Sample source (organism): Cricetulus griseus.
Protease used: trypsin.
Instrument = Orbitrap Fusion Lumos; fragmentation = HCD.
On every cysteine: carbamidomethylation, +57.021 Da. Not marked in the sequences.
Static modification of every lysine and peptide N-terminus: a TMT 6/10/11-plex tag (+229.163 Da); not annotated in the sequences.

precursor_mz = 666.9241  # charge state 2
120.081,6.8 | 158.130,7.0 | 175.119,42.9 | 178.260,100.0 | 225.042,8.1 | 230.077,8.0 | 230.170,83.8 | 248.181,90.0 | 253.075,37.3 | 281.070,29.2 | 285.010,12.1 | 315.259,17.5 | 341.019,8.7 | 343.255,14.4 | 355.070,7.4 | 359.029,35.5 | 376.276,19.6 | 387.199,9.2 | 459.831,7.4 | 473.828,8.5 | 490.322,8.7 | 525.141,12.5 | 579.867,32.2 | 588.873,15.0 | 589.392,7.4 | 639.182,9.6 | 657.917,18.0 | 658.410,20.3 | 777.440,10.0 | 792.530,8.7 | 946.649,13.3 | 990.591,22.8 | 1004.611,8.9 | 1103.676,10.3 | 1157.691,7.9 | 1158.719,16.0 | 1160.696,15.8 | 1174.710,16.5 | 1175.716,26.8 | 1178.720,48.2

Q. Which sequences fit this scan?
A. IFVKPDR (prob. 0.90)

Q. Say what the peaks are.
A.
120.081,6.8 immonium F | 158.130,7.0 unknown | 175.119,42.9 y1 | 178.260,100.0 unknown | 225.042,8.1 unknown | 230.077,8.0 unknown | 230.170,83.8 intact tag | 248.181,90.0 unknown | 253.075,37.3 unknown | 281.070,29.2 unknown | 285.010,12.1 unknown | 315.259,17.5 a1 | 341.019,8.7 unknown | 343.255,14.4 b1 | 355.070,7.4 unknown | 359.029,35.5 unknown | 376.276,19.6 unknown | 387.199,9.2 y3 | 459.831,7.4 unknown | 473.828,8.5 b4^2+ | 490.322,8.7 b2 | 525.141,12.5 unknown | 579.867,32.2 b6^2+ | 588.873,15.0 unknown | 589.392,7.4 b3 | 639.182,9.6 unknown | 657.917,18.0 precursor-H2O^2+ | 658.410,20.3 precursor-NH3^2+ | 777.440,10.0 unknown | 792.530,8.7 unknown | 946.649,13.3 b4 | 990.591,22.8 y6 | 1004.611,8.9 unknown | 1103.676,10.3 unknown | 1157.691,7.9 unknown | 1158.719,16.0 b6 | 1160.696,15.8 unknown | 1174.710,16.5 unknown | 1175.716,26.8 unknown | 1178.720,48.2 unknown

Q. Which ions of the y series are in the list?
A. y1, y3 and y6.

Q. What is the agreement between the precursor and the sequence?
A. Error +0.4 ppm vs. calculated m/z 666.9238.

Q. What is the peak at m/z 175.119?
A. The ion observed at m/z 175.119 is y1. It represents the last residue (R), charge 1+.

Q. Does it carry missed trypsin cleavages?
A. Count: 0.